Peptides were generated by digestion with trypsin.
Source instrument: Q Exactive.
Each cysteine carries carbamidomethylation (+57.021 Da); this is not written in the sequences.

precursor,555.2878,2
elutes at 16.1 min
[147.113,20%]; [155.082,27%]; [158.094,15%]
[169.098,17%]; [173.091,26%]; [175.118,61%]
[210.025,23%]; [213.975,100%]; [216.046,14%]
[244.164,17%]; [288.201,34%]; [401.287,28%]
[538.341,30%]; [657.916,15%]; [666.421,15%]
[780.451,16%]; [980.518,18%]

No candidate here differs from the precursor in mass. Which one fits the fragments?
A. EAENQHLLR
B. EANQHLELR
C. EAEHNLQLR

Pick A, EAENQHLLR. Matched ions (b and y): 6 for A, 3 for B and 4 for C.

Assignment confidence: 99%
Matched peaks:
- y(1)-NH3, 158.094
- a(2), 173.091
- y(1), 175.118
- y(2), 288.201
- y(3), 401.287
- y(4), 538.341
- y(6), 780.451
- y(8), 980.518